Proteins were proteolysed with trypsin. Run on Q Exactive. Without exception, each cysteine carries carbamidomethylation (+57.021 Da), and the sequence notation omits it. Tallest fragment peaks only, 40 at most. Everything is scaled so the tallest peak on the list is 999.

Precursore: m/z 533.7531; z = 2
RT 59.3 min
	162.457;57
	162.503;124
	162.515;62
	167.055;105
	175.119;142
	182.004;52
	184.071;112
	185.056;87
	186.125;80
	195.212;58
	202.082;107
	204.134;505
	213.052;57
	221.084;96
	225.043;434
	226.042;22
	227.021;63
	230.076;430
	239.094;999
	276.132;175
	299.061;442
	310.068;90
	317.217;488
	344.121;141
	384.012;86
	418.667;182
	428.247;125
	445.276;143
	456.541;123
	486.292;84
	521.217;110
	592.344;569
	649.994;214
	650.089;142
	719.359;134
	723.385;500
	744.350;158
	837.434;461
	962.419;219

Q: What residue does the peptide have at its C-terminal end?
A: Residue: lysine (K).

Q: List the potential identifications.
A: NDNMFQIGK (prob. 99%)

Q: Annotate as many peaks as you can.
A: 204.134 [y2]; 317.217 [y3]; 445.276 [y4]; 592.344 [y5]; 723.385 [y6]; 837.434 [y7]; 230.076 [b2]; 344.121 [b3]; 186.125 [y2-H2O]; 428.247 [y4-NH3]; 213.052 [b2-NH3]; 202.082 [a2]; 276.132 [internal FQ]; 521.217 [internal NMFQ]

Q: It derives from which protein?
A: Activated RNA polymerase II transcriptional coactivator p15 (LOC113054111, A0A6P6KUZ0, Carassius auratus), residues 59 to 67; the same sequence is also encoded elsewhere (other genes: 1).

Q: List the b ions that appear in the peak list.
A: b2 and b3.

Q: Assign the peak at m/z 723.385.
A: mz=723.385; ion=y6; description=the last 6 residues (MFQIGK), charge 1+